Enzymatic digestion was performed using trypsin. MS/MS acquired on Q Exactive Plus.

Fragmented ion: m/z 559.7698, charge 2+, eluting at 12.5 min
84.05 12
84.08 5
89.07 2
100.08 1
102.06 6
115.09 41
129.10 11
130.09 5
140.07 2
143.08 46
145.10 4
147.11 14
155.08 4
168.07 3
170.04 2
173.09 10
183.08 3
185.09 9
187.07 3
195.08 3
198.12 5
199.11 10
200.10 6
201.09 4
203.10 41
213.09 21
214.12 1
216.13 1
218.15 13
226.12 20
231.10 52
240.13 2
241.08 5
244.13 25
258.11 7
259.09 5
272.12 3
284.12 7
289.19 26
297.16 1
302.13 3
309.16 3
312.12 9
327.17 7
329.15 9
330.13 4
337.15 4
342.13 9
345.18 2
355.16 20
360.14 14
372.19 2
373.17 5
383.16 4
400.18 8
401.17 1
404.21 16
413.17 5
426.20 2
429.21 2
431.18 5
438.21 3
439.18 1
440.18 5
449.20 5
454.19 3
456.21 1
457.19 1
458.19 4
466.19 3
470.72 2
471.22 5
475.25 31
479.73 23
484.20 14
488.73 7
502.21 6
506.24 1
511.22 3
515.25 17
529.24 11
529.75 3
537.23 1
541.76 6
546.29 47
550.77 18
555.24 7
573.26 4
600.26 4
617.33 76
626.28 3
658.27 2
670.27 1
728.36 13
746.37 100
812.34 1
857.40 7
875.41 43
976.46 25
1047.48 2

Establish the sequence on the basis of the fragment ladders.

From precursor m/z 559.7698 and charge 2+, the neutral mass comes to 1117.525 Da.

y series (read from the C-terminus; start 19.018, water plus a proton):
y1 147.11: +128.09 = K
y2 218.15: +71.04 = A
y3 289.19: +71.04 = A
y4 404.21: +115.02 = D
y5 475.25: +71.04 = A
y6 546.29: +71.04 = A
y7 617.33: +71.04 = A
y8 746.37: +129.04 = E
y9 875.41: +129.04 = E
y10 976.46: +101.05 = T
How far from the last y ion to MH+? 142.07 = a gap consistent with A + A

b series, read from the N-terminus, beginning at a proton (1.007):
b2 143.08: +142.07 = a gap consistent with A + A
b3 244.13: +101.05 = T
b4 373.17: +129.04 = E
b5 502.21: +129.04 = E
b6 573.26: +71.05 = A

So far the sequence reads [gap 142.07]TEEAAADAAK, with masses in place of the unread parts.

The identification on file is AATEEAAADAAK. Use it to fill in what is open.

Gap 142.07 -> AA (142.074)
Its calculated mass is 1117.525 Da, and the precursor gives 1117.525.

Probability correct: 99%
Peaks accounted for:
- y(1), 147.11
- y(2), 218.15
- y(3), 289.19
- y(4), 404.21
- y(5), 475.25
- y(6), 546.29
- y(7), 617.33
- y(8), 746.37
- y(9), 875.41
- y(9)(2+), 438.21
- y(10), 976.46
- y(10)(2+), 488.73
- b(2), 143.08
- b(3), 244.13
- b(4), 373.17
- b(5), 502.21
- b(6), 573.26
- y(1)-H2O, 129.10
- y(1)-NH3, 130.09
- y(8)-H2O, 728.36
- y(9)-H2O, 857.40
- y(9)-H2O(2+), 429.21
- y(10)-H2O(2+), 479.73
- y(11)-H2O(2+), 515.25
- b(3)-H2O, 226.12
- b(4)-H2O, 355.16
- b(5)-H2O, 484.20
- b(6)-H2O, 555.24
- b(7)-H2O, 626.28
- b(9)-H2O, 812.34
- a(2), 115.09
- a(3), 216.13
- a(4), 345.18
- p-H2O(2+), 550.77
- internal AT-CO, 145.10
- internal AT-H2O, 155.08
- internal AT, 173.09
- internal EA-H2O, 183.08
- internal AD, 187.07
- internal EA, 201.09
- internal TE-CO, 203.10
- internal TE-H2O, 213.09
- internal AAA, 214.12
- internal TE, 231.10
- internal EE-H2O, 241.08
- internal AAD, 258.11
- internal EE, 259.09
- internal EAA, 272.12
- internal ATE-H2O, 284.12
- internal ATE, 302.13
- internal EEA-H2O, 312.12
- internal AAAD, 329.15
- internal EEA, 330.13
- internal TEE-H2O, 342.13
- internal TEE, 360.14
- internal EEAA, 401.17
- internal ATEE, 431.18
- immonium E-H2O, 84.05
- immonium K-NH3, 84.08
- immonium E, 102.06